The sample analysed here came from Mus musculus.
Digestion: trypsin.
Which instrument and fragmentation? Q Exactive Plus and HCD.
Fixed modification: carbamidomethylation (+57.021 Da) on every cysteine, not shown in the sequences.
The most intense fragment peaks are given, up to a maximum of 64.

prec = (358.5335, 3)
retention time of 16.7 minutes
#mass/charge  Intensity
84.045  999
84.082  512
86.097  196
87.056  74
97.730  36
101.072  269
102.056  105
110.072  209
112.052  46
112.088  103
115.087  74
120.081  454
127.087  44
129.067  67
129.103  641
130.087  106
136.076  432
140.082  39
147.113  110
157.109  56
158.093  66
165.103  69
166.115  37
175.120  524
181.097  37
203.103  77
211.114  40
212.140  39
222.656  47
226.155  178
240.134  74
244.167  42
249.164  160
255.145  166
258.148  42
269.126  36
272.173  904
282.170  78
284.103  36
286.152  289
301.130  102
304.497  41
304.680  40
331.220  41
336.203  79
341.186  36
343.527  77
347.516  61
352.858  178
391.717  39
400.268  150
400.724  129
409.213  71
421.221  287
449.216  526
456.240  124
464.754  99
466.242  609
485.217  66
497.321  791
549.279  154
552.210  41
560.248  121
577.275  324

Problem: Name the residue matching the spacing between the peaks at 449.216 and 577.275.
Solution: The separation is 128.059, consistent with glutamine (Q) at residue mass 128.059.

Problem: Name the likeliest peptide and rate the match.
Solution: REYQPKPR, 0.99

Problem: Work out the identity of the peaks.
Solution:
  175.12 y1+ +R
  272.17 y2+ +P
  400.27 y3+ +K
  497.32 y4+ +P
  249.16 y4++
  286.15 b2+ +RE
  449.22 b3+ +Y
  577.28 b4+ +Q
  157.11 y1-H2O+
  158.09 y1-NH3+
  255.15 y2-NH3+
  304.68 y5-NH3++
  269.13 b2-NH3+
  560.25 b4-NH3+
  421.22 a3+
  549.28 a4+
  352.86 precursor-NH3+++
  226.16 internal PK
  84.05 imm E-H2O
  84.08 imm K-NH3
  101.07 imm Q
  102.06 imm E
  112.09 imm R-NH3
  136.08 imm Y

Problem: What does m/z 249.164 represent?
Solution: m/z 249.164, ion y4++, the last 4 residues (PKPR), charge 2+.

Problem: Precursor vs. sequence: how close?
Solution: With a calculated m/z of 358.5332, the error comes to +0.8 ppm.

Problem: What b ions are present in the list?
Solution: b2, b3 and b4.

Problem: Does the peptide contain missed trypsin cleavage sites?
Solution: 1 missed: after R1.